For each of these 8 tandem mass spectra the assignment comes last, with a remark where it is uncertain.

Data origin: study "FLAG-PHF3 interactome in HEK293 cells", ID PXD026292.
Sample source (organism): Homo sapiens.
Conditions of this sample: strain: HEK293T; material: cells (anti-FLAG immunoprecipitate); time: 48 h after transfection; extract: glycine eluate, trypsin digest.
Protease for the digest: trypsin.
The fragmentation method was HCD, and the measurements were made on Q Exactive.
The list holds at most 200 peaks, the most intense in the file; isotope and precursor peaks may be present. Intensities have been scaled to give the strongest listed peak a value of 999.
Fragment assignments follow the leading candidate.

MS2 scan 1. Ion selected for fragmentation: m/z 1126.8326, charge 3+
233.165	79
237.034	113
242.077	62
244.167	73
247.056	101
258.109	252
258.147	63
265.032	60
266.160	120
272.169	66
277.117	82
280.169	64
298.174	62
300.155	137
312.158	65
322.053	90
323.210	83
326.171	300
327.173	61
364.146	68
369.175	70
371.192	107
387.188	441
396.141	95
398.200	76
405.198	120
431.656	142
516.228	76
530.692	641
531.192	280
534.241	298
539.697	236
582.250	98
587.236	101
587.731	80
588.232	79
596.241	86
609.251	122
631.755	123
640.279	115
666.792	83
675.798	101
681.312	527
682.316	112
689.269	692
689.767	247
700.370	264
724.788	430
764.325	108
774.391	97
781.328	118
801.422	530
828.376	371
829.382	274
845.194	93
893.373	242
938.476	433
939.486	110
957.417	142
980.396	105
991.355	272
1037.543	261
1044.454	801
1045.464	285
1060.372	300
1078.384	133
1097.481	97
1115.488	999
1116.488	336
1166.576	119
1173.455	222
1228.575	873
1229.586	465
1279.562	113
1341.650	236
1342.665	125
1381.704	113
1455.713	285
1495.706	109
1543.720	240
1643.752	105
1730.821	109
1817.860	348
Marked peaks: 1115.488 (y9+); 1228.575 (y10+); 1044.454 (y8+); 689.269 (b12++); 530.692 (b9-H2O++); 681.312 (y5+); 1229.586 (y10+ isotope); 387.188 (y3-H2O+); 724.788 (b13++); 828.376 (y6+); 1817.860 (y16+); 1116.488 (y9+ isotope); 1060.372 (b9-H2O+); 534.241 (y4+); 1045.464 (y8+ isotope); 1455.713 (y12+); 531.192 (b9-H2O++ isotope); 829.382 (y6+ isotope); 991.355 (b8+); 258.109 (ADA internal); 689.767 (b12++ isotope); 893.373 (b8-H3PO4+); 1341.650 (y11+); 539.697 (b9++); 1173.455 (b10-H2O+); 431.656 (b7++); 957.417 (y7+); 300.155 (IAD internal); 1078.384 (b9+); 1342.665 (y11+ isotope); 631.755 (b11++); 405.198 (y3+); 266.160 (b2+); 781.328 (b14++); 640.279 (b12-H3PO4++); 1279.562 (b12-H3PO4+); 682.316 (y5+ isotope); 1730.821 (y15+); 764.325 (b7-H3PO4+); 371.192 (IADA internal); 980.396 (b9-H3PO4+); 1643.752 (y14+); 675.798 (b13-H3PO4++); 587.236 (b10-H2O++); 1097.481 (y9-H2O+); 396.141 (b6++); 596.241 (b10++); 277.117 (EF internal); 516.228 (y4-H2O+); 258.147 (y2-H2O+)
Assignment: KHS[Phospho]DNEAESIADALSSTSNILASEFFEEEK
Confidence in the match: 95%
Other possibilities: none
Elemental formula: C140H217N36O59P | Backbone bonds with an ion: 22 of 29 | From protein: PHD finger protein 3 (PHF3, Q92576) | Neutral mass: 3377.476 Da

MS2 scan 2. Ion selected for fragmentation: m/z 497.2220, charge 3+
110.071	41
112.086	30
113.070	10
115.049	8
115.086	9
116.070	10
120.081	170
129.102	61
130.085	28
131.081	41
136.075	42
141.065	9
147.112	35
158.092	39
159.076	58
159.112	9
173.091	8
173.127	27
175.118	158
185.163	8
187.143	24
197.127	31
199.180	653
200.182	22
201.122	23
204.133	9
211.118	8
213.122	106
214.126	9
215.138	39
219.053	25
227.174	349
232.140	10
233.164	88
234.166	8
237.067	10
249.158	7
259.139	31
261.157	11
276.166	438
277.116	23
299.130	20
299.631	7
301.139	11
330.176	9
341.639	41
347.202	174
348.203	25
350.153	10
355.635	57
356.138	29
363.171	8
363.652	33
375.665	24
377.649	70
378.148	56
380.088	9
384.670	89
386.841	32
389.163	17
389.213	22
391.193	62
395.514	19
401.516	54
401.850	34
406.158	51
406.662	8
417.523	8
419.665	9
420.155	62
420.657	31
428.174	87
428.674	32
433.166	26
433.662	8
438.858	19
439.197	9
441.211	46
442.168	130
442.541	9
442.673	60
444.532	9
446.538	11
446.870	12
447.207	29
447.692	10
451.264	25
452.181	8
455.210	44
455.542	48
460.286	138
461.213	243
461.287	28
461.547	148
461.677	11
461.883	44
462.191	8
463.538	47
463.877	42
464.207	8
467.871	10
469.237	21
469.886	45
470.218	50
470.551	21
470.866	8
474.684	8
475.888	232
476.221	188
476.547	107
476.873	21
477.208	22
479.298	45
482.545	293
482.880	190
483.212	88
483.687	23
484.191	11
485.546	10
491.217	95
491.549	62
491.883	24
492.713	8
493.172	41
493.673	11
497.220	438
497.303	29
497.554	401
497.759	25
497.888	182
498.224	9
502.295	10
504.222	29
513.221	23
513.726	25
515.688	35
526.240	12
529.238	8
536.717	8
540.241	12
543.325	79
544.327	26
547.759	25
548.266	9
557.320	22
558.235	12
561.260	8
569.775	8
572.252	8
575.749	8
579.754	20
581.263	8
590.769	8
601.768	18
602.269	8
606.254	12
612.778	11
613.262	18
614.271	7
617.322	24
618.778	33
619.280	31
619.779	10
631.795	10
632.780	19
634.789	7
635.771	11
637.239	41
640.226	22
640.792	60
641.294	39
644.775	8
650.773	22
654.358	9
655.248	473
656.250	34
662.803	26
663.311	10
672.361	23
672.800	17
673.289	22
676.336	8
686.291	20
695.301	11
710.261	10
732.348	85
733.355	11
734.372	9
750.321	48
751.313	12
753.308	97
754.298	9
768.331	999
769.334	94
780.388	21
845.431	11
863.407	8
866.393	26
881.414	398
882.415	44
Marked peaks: 276.166 (y2+); 497.220 (prec+++); 497.554 (prec+++ isotope); 475.888 (prec-CH4SO+++); 476.221 (prec-CH4SO+++ isotope); 497.888 (prec+++ 2nd isotope); 347.202 (y3+); 175.118 (y1+); 460.286 (y4+); 491.217 (prec-H2O+++); 543.325 (y5-CH4SO+); 491.549 (prec-H2O+++ isotope); 159.076 (b2+); 401.516 (y10+++); 470.218 (b5-H2O+); 463.538 (y12+++); 463.877 (y12+++ isotope); 131.081 (a2+); 158.092 (y1-NH3+); 401.850 (y10+++ isotope); 259.139 (y2-NH3+); 112.086 (Imm-R-NH3); 461.287 (y4+ isotope); 544.327 (y5-CH4SO+ isotope); 348.203 (y3+ isotope); 491.883 (prec-H2O+++ 2nd isotope); 672.361 (y6-CH4SO+); 686.291 (y12-NH3++); 601.768 (y10++); 389.163 (b4+); 330.176 (y3-NH3+); 444.532 (y11+++); 498.224 (prec+++ 3rd isotope); 754.298 (b7+); 141.065 (b2-H2O+); 464.207 (y12+++ 2nd isotope); 492.713 (y8-H2O++); 452.181 (y7++); 569.775 (y10-CH4SO++); 602.269 (y10++ isotope)
Assignment: TGETVVEEM[Oxidation]IATR plus a calcium ion in place of two protons (+37.947 Da), site not determined
Confidence in the match: 90%
Other possibilities: none
From protein: PHD finger protein 3 (PHF3, Q92576) | Neutral mass: 1488.644 Da

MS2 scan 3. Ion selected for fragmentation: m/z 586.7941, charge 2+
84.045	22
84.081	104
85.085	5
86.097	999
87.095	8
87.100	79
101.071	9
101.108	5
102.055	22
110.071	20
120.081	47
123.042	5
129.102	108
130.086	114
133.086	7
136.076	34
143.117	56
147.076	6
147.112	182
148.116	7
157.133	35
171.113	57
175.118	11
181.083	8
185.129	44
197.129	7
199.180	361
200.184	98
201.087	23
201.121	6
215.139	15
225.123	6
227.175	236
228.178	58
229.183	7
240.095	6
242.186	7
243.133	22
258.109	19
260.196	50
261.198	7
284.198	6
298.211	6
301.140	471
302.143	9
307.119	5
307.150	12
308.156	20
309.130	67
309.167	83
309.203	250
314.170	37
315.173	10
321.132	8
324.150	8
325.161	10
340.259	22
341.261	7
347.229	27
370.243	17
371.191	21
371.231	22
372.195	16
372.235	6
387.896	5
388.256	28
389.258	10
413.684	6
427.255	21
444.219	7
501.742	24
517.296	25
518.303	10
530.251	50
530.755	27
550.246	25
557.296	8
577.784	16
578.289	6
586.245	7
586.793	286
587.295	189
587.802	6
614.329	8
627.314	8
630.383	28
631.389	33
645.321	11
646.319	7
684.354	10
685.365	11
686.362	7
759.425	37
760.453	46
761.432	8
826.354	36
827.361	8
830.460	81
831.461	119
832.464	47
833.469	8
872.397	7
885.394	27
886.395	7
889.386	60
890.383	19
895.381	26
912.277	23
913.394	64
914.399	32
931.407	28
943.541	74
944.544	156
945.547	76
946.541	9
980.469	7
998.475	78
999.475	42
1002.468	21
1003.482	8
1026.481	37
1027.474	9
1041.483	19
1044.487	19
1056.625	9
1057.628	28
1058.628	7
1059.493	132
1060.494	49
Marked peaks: 86.097 (Imm-L/I); 586.793 (prec++); 587.295 (prec++ isotope); 147.112 (y1+); 1059.493 (y9+); 130.086 (y1-NH3+); 129.102 (y1-H2O+); 84.081 (Imm-K-NH3); 87.100 (Imm-L/I isotope); 998.475 (a9+); 913.394 (b8+); 889.386 (y7+); 171.113 (b2+); 143.117 (a2+); 260.196 (y2+); 530.251 (y9++); 1060.494 (y9+ isotope); 120.081 (Imm-F); 999.475 (a9+ isotope); 1026.481 (b9+); 826.354 (b7+); 914.399 (b8+ isotope); 530.755 (y9++ isotope); 347.229 (y3+); 885.394 (a8+); 895.381 (b8-H2O+); 501.742 (y8++); 102.055 (Imm-E); 84.045 (Imm-E-H2O); 243.133 (LE internal); 1002.468 (y8+); 1041.483 (y9-H2O+); 890.383 (y7+ isotope); 577.784 (prec-H2O++); 215.139 (LE-CO internal); 645.321 (y5+); 827.361 (b7+ isotope); 627.314 (y5-H2O+); 242.186 (y2-H2O+); 646.319 (y5+ isotope); 148.116 (y1+ isotope); 886.395 (a8+ isotope); 261.198 (y2+ isotope); 578.289 (prec-H2O++ isotope); 284.198 (b3+); 225.123 (LE-H2O internal); 587.802 (prec++ 2nd isotope); 201.121 (SL internal); 101.108 (Imm-K); 85.085 (Imm-K-NH3 isotope)
Assignment: LGLEDFESLK with a sodium ion in place of a proton (+21.982 Da) (unlocalised)
Confidence in the match: 90%
Other possibilities: none
From protein: Serine/threonine-protein kinase 38 (STK38, Q15208) | Neutral mass: 1171.574 Da

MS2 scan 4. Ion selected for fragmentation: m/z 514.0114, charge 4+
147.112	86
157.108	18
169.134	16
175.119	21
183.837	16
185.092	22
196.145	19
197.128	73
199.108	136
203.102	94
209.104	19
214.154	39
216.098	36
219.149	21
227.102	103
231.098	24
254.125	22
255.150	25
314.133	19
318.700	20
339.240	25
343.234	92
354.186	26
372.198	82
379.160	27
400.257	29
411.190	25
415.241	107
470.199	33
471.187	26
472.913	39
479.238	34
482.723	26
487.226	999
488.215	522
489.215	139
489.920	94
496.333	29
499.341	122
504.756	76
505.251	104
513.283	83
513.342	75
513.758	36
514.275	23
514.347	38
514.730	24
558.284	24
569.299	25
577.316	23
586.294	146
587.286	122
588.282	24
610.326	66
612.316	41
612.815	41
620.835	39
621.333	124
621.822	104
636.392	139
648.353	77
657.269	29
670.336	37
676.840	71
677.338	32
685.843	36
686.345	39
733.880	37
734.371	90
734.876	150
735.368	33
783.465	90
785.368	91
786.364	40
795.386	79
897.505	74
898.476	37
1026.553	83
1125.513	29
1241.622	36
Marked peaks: 487.226 (b4+); 734.876 (y12++ isotope); 586.294 (b5+); 636.392 (y5+); 199.108 (PE-CO internal); 621.333 (y10++); 499.341 (y4+); 227.102 (PE internal); 489.920 (y12+++); 343.234 (y3+); 783.465 (y6+); 734.371 (y12++); 147.112 (y1+); 1026.553 (y8+); 372.198 (b3+); 897.505 (y7+); 197.128 (VP internal); 676.840 (y11-H2O++); 612.316 (y10-H2O++); 612.815 (y10-H2O++ isotope); 686.345 (y11++ isotope); 216.098 (NT internal); 1241.622 (y10+); 685.843 (y11++); 470.199 (b4-NH3+); 677.338 (y11-H2O++ isotope); 354.186 (b3-H2O+); 569.299 (y9-NH3++); 254.125 (b2-NH3+); 318.700 (y5++); 314.133 (PES internal); 169.134 (VP-CO internal)
Assignment: RNTDVPESQQ[Deamidated]NFHRPVK
Confidence in the match: 60%
Other possibilities: RNTDVPESQQN[Deamidated]FHRPVK, probability 30%; RNTDVPESQ[Deamidated]QNFHRPVK, probability 5%
Same sequence; the site is what is uncertain.
From protein: PHD finger protein 3 (PHF3, Q92576) | Neutral mass: 2052.016 Da

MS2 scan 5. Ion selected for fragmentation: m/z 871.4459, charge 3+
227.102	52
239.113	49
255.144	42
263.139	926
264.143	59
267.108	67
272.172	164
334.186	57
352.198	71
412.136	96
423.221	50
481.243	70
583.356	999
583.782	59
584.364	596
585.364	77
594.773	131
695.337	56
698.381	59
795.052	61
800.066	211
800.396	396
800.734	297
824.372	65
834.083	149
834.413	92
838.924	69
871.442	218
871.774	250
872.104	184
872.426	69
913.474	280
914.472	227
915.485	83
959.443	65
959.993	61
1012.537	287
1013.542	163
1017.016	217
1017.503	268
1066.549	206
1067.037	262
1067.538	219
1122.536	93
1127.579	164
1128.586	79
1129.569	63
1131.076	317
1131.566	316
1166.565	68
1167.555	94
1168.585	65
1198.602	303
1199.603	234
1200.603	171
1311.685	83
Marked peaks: 583.356 (y5+); 584.364 (y5+ isotope); 800.396 (y21+++ isotope); 1131.076 (y20++); 1198.602 (y11+); 800.734 (y21+++ 2nd isotope); 1012.537 (y9+); 913.474 (y8+); 871.774 (prec+++ isotope); 1199.603 (y11+ isotope); 914.472 (y8+ isotope); 871.442 (prec+++); 1017.016 (y18++); 800.066 (y21+++); 1066.549 (y19++); 872.104 (prec+++ 2nd isotope); 1200.603 (y11+ 2nd isotope); 272.172 (y2+); 1127.579 (y10+); 1013.542 (y9+ isotope); 594.773 (b10++); 1122.536 (y20-NH3++); 1311.685 (y12+); 1128.586 (y10+ isotope); 585.364 (y5+ 2nd isotope); 352.198 (b3+); 481.243 (b4+); 267.108 (HE internal); 959.443 (b8+); 698.381 (y6+); 334.186 (b3-H2O+); 695.337 (b6+); 239.113 (TH internal); 255.144 (y2-NH3+)
Assignment: ITHEVDELTQIIADVSQDPTLPR plus a sodium ion in place of a proton (+21.982 Da), site not determined
Confidence in the match: 90%
Other possibilities: none
From protein: DNA-directed RNA polymerase II subunit RPB9 (POLR2I, P36954) | Neutral mass: 2611.316 Da

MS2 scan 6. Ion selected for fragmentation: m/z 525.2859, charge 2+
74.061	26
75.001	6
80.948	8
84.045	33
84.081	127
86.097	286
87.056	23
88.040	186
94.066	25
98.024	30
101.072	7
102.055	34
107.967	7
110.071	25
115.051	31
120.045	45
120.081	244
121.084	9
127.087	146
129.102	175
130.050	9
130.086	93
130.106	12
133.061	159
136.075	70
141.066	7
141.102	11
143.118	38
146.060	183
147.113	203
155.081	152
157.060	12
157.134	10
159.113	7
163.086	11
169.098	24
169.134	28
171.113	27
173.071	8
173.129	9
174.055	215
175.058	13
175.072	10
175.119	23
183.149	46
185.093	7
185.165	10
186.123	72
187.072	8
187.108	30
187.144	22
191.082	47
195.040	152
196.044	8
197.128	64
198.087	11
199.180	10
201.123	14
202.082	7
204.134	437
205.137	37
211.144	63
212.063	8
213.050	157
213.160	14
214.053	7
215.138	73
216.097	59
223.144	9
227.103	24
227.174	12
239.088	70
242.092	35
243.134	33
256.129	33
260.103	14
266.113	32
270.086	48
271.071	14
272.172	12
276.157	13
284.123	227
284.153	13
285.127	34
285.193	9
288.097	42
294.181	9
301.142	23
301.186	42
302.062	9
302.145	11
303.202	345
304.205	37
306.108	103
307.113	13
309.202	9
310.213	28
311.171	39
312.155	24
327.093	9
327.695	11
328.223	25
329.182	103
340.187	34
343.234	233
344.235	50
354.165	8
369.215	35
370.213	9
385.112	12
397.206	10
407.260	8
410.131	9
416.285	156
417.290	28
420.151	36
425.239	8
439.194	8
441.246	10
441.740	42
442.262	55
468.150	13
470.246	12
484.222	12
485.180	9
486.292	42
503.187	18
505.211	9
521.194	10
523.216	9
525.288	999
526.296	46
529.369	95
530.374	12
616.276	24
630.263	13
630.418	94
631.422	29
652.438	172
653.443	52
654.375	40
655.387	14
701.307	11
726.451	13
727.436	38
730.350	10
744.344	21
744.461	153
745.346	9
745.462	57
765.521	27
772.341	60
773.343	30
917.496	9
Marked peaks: 525.288 (prec++); 204.134 (y2+); 303.202 (y3+); 86.097 (Imm-L/I); 147.113 (y1+); 88.040 (a1+); 129.102 (y1-H2O+); 416.285 (y4+); 744.461 (y7+); 84.081 (Imm-K-NH3); 329.182 (NTL internal); 306.108 (b2+); 529.369 (y5+); 630.418 (y6+); 130.086 (y1-NH3+); 186.123 (y2-H2O+); 745.462 (y7+ isotope); 442.262 (NTLI internal); 288.097 (b2-H2O+); 311.171 (NTL-H2O internal); 727.436 (y7-NH3+); 205.137 (y2+ isotope); 304.205 (y3+ isotope); 420.151 (b3+); 187.108 (y2-NH3+); 631.422 (y6+ isotope); 310.213 (TLI-H2O internal); 417.290 (y4+ isotope); 74.061 (Imm-T); 328.223 (TLI internal); 616.276 (b5-H2O+); 87.056 (Imm-N); 503.187 (b4-H2O+); 307.113 (b2+ isotope); 726.451 (y7-H2O+); 530.374 (y5+ isotope); 130.106 (y1-H2O+ isotope); 521.194 (b4+); 285.193 (y3-H2O+)
Assignment: DW[Trp->Kynurenin]NTLIVGK
Confidence in the match: 90%
Other possibilities: none
Elemental formula: C47H76N12O15 | Backbone bonds with an ion: 7 of 8 | From protein: Protein arginine N-methyltransferase 5 (PRMT5, O14744) | Neutral mass: 1048.557 Da

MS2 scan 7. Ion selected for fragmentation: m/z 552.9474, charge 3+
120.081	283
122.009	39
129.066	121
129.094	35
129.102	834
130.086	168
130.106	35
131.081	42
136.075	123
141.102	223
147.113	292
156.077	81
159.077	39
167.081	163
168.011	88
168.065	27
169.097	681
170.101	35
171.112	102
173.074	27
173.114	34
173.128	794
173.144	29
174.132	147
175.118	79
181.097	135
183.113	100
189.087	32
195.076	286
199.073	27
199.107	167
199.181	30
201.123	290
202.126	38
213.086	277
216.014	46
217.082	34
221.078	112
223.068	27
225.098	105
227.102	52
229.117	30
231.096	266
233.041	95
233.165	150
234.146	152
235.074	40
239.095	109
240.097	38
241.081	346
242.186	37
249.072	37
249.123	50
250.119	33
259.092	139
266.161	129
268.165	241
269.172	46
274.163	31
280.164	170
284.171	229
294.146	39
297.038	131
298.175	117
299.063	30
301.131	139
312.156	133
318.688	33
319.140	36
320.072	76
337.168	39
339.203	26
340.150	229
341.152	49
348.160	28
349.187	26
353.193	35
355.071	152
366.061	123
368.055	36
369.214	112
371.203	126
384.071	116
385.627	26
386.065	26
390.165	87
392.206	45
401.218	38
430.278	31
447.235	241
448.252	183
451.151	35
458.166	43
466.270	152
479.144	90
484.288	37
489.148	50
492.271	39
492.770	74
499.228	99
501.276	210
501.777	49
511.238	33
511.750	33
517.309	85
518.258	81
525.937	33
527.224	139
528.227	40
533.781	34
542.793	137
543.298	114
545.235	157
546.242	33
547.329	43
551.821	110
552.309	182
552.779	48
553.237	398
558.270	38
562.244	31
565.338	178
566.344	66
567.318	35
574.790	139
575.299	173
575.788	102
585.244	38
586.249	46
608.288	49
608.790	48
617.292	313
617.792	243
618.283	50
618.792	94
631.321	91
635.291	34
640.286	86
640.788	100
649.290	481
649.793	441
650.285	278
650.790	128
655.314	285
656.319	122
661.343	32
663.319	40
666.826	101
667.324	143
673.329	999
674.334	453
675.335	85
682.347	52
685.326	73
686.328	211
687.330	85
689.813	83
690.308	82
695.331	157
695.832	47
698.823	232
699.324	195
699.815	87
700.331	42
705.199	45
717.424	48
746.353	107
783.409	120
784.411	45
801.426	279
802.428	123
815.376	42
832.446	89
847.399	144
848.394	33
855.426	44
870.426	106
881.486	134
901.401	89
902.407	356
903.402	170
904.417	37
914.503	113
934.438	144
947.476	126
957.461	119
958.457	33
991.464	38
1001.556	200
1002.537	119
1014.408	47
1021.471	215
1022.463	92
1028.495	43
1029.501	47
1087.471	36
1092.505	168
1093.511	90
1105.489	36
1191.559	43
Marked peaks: 129.102 (y1-H2O+); 169.097 (b2+); 147.113 (y1+); 268.165 (b3+); 141.102 (a2+); 1021.471 (y9+); 686.328 (y13-H2O++); 448.252 (b5-H2O+); 565.338 (b6+); 280.164 (VPT-H2O internal); 130.086 (y1-NH3+); 1092.505 (y10+); 695.331 (y13++); 234.146 (y2+); 466.270 (b5+); 847.399 (y7+); 934.438 (y8+); 371.203 (y3+); 957.461 (y9-CH4SO+); 298.175 (VPT internal); 369.214 (AVPT internal); 746.353 (y6+); 631.321 (y5+); 1093.511 (y10+ isotope); 566.344 (b6+ isotope); 695.832 (y13++ isotope); 547.329 (b6-H2O+); 1191.559 (y11+); 484.288 (y4+); 353.193 (y3-H2O+); 130.106 (y1-H2O+ isotope); 170.101 (b2+ isotope); 451.151 (STDM[Oxidation] internal); 511.238 (y9++); 958.457 (y9-CH4SO+ isotope); 848.394 (y7+ isotope)
Assignment: PAVPTVASSTDM[Oxidation]LHSK
Confidence in the match: 99%
Other possibilities: none
Elemental formula: C70H117N19O25S | Backbone bonds with an ion: 13 of 15 | From protein: Cytoskeleton-associated protein 5 (CKAP5, Q14008) | Neutral mass: 1655.820 Da

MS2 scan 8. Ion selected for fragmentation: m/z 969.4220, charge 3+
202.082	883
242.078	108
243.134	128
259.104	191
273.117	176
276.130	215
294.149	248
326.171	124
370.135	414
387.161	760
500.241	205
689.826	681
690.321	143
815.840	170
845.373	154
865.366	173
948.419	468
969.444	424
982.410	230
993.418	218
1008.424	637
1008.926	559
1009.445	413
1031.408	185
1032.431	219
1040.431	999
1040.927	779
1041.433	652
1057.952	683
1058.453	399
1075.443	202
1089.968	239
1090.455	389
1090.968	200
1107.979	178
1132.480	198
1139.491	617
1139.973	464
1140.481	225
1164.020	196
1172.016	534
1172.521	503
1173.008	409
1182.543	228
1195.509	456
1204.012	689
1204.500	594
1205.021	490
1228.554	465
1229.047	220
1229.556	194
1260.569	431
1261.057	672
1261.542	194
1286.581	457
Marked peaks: 1040.431 (y19++); 202.082 (b2+); 1040.927 (y19++ isotope); 387.161 (b4+); 1204.012 (y22++); 1057.952 (y20-CH4SO++); 1041.433 (y19++ 2nd isotope); 1008.424 (y19-CH4SO++); 1139.491 (y21++); 1008.926 (y19-CH4SO++ isotope); 1172.016 (y22-CH4SO++); 1172.521 (y22-CH4SO++ isotope); 1228.554 (y23-CH4SO++); 1195.509 (y22-NH3++); 1260.569 (y23++); 370.135 (b4-NH3+); 1058.453 (y20-CH4SO++ isotope); 294.149 (y2+); 1089.968 (y20++); 1229.047 (y23-CH4SO++ isotope); 500.241 (b5+); 1132.480 (y10+); 1229.556 (y23-CH4SO++ 2nd isotope); 259.104 (b3+); 1031.408 (y19-H2O++); 273.117 (SGQ internal); 243.134 (IE internal); 242.078 (b3-NH3+)
Assignment: NSGQIEVVPEVSVSSSHSSVSSC[Methylthio]LEM[Oxidation]K with a calcium ion in place of two protons (+37.947 Da); the site is not settled
Confidence in the match: 40%
Other possibilities: something unlisted, probability 60%
Neutral mass: 2905.244 Da